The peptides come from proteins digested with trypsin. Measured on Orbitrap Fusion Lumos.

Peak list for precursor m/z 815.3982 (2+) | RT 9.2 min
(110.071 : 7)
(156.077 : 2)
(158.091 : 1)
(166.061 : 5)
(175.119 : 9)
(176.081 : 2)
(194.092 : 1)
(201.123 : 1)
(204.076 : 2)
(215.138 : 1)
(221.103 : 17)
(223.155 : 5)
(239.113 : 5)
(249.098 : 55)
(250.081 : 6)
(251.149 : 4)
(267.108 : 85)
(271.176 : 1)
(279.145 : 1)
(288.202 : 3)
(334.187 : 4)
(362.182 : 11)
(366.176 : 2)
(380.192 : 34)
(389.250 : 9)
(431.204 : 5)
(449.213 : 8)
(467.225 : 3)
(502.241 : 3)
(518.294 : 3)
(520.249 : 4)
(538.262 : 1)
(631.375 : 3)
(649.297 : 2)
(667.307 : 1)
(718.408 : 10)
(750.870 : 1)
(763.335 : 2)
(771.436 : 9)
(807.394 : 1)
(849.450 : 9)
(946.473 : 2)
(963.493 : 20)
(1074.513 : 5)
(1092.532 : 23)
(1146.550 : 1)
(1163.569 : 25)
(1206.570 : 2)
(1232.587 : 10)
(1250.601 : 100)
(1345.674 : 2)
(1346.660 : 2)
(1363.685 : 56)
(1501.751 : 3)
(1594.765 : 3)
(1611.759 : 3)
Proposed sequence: EHISAENMSLETLR
ID confidence: high, 99%
Calculated mass: 1628.7828 Da | Error: -0.6 ppm | Explained intensity: 88% | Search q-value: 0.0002
Fragment annotation: imm. H = 110.071, y1-NH3+ = 158.091, y1+ = 175.119, int IS = 201.123, int TL = 215.138, int HI-CO = 223.155, a2+ = 239.113, b2-H2O+ = 249.098, int HI = 251.149, b2+ = 267.108, y2-NH3+ = 271.176, y2+ = 288.202, b3-H2O+ = 362.182, b3+ = 380.192, y3+ = 389.250, b4-H2O+ = 449.213, b4+ = 467.225, y4+ = 518.294, b5-H2O+ = 520.249, b5+ = 538.262, y5+ = 631.375, b6-H2O+ = 649.297, b6+ = 667.307, y6+ = 718.408, y13++ = 750.870, b7-H2O+ = 763.335, y7+ = 849.450, y8-NH3+ = 946.473, y8+ = 963.493, y9-H2O+ = 1074.513, y9+ = 1092.532, y10-NH3+ = 1146.550, y10+ = 1163.569, y11-H2O+ = 1232.587, y11+ = 1250.601, y12-H2O+ = 1345.674, y12-NH3+ = 1346.660, y12+ = 1363.685